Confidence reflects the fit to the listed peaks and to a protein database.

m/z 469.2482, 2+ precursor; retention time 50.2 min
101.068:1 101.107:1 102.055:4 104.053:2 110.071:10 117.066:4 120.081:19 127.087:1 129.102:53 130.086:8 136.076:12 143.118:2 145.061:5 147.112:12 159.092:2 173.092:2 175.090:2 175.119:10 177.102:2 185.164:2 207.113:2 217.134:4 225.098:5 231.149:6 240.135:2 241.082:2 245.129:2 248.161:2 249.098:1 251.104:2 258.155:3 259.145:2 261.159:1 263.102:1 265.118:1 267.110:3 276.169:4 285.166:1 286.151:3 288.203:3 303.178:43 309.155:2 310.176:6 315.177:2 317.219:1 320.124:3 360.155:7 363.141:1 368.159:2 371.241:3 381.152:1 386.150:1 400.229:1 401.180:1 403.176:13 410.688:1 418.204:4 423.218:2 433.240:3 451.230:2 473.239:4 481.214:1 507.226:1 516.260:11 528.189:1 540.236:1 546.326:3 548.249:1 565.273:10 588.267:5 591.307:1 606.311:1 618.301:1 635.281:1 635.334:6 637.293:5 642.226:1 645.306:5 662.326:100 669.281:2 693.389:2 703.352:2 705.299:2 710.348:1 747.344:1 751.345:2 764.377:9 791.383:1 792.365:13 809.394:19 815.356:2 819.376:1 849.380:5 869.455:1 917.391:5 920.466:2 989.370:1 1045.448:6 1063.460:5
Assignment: KFPFDQR (confidence 99%)
Theoretical neutral mass: 936.4818 Da
Precursor mass error: +0.1 ppm
Backbone bonds with an ion: 6 of 6
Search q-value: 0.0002
Measured neutral mass: 936.482 Da
What each peak is:
m/z 175.119: y1
m/z 303.178: y2
m/z 418.204: y3
m/z 565.273: y4
m/z 662.326: y5
m/z 809.394: y6
m/z 276.169: b2
m/z 285.166: y2-H2O
m/z 286.151: y2-NH3
m/z 401.180: y3-NH3
m/z 548.249: y4-NH3
m/z 791.383: y6-H2O
m/z 792.365: y6-NH3
m/z 259.145: b2-NH3
m/z 309.155: b5-H2O^2
m/z 101.107: a1
m/z 217.134: int(FP-CO)
m/z 245.129: int(FP)
m/z 263.102: int(FD)
m/z 360.155: int(PFD)
m/z 507.226: int(FPFD)
m/z 120.081: imm. F
Likely co-fragmented peptide: EHNM[Oxidation]NAFLANTK, charge 3, m/z 469.22; its peaks: y1 147.112, y2 248.161, b2 267.110, b3 381.152, y4 433.240, b4 528.189, y5 546.326, b5 642.226, y6 693.389

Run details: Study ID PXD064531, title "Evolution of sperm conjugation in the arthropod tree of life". The study traces how sperm conjugation evolved across arthropods and uses comparative proteomics of spermatostyles (sperm conjugate structures) from true bugs to test for molecular convergence with beetles. Spermatostyles pooled from several males were prepared in two replicate samples per species, each split into four gel slices. Experimental condition: organism: Cuerna striata; material: spermatostyles (pooled from several males); extract: SDS-PAGE gel slice, in-gel tryptic digest; fraction: gel slice 2. The proteins underwent trypsin digestion. Run on Orbitrap Fusion Lumos.